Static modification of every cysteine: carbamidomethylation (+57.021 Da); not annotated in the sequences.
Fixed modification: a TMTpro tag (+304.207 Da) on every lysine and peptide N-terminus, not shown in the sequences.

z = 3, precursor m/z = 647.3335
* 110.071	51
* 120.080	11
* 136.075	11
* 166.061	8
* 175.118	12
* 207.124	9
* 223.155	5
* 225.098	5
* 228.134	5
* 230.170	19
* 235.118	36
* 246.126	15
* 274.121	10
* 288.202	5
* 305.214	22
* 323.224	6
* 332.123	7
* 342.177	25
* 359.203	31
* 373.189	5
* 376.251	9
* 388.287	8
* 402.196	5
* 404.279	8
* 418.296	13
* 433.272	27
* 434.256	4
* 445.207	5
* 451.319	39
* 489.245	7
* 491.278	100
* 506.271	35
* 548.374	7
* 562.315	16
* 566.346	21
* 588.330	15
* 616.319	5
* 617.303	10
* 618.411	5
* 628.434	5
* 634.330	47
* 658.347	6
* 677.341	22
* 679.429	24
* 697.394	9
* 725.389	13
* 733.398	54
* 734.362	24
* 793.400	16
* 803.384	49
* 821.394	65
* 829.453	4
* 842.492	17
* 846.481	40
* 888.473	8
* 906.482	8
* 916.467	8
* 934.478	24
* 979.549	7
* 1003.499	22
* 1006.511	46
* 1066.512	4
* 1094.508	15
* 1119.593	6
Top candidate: QEDGSLCLVQFPSR (0.99)
Formula: C77[13C]7H135N21[15N]2O27S | Calculated mass: 1938.9794 Da | Precursor error: -0.4 ppm | Matched intensity: 57% | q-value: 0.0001 | Measured neutral mass: 1938.979 Da | Residues the ladder does not order: P12-S13
Peaks accounted for:
| m/z | ion |
|---|---|
| 120.08 | F immonium |
| 175.12 | y1+ |
| 228.13 | int VQ |
| 246.13 | int LC-CO |
| 274.12 | int LC |
| 305.21 | whole tag |
| 342.18 | y3-NH3+ |
| 359.20 | y3+ |
| 373.19 | int CLV |
| 433.27 | b1+ |
| 489.25 | y4-NH3+ |
| 506.27 | y4+ |
| 562.32 | b2+ |
| 616.32 | y5-H2O+ |
| 617.30 | y5-NH3+ |
| 634.33 | y5+ |
| 677.34 | b3+ |
| 733.40 | y6+ |
| 734.36 | b4+ |
| 793.40 | a5+ |
| 803.38 | b5-H2O+ |
| 821.39 | b5+ |
| 829.45 | y7-NH3+ |
| 846.48 | y7+ |
| 906.48 | a6+ |
| 916.47 | b6-H2O+ |
| 934.48 | b6+ |
| 1006.51 | y8+ |
| 1066.51 | a7+ |
| 1094.51 | b7+ |
| 1119.59 | y9+ |

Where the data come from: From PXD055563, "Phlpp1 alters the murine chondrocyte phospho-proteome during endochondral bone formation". Sample from Mus musculus. The sample: material: chondrocytes; extract: total protein (unenriched); fraction: 12. Protease for the digest: trypsin. Data acquired on Orbitrap Fusion Lumos.